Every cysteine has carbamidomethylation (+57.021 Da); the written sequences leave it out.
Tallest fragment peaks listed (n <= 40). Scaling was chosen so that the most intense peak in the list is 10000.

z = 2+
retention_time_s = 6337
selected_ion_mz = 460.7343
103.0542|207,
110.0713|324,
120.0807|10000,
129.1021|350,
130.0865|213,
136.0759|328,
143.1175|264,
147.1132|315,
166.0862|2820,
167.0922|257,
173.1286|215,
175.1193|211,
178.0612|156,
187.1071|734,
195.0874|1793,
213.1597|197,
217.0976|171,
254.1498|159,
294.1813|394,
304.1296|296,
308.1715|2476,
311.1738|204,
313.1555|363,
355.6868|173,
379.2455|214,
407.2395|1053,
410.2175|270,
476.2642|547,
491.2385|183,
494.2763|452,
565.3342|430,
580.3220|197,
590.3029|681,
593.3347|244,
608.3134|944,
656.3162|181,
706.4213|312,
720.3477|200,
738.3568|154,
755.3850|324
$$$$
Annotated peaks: 166.0862 [y(1) +F] | 313.1555 [y(2) +F] | 195.0874 [b(2) +GH] | 308.1715 [b(3) +L] | 407.2395 [b(4) +V] | 494.2763 [b(5) +S] | 608.3134 [b(6) +N] | 755.3850 [b(7) +F] | 476.2642 [b(5)-18] | 590.3029 [b(6)-18] | 738.3568 [b(7)-17] | 167.0922 [a(2)] | 379.2455 [a(4)] | 580.3220 [a(6)] | 187.1071 [int. VS] | 213.1597 [int. LV] | 110.0713 [immonium H] | 120.0807 [immonium F]
Assignment: GHLVSNFF, confident, 99%
Elemental formula: C44H61N11O11; Precursor mass error: -1.3 ppm; Explained intensity: 81%; Bonds covered: 6 of 7; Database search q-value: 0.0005; Protein: Mitochondrial escape protein 2 (YME2, P32843); Organism: Saccharomyces cerevisiae; Cleavage: one end was not made by the enzyme

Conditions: Organism of origin: Saccharomyces cerevisiae. The study asks how assembly of respiratory complex IV and ATP synthase (complex V) is coordinated in yeast mitochondria, identifying the protein Mra1 as a brake on complex IV assembly. Mitochondria from wild-type and knockout yeast were analysed by complexome profiling (blue-native gel slices) and by differential label-free proteomics of triplicate mitochondrial preparations. Sample conditions: material: mitochondria. Proteolysis was carried out with trypsin. The data come from Orbitrap Exploris 480.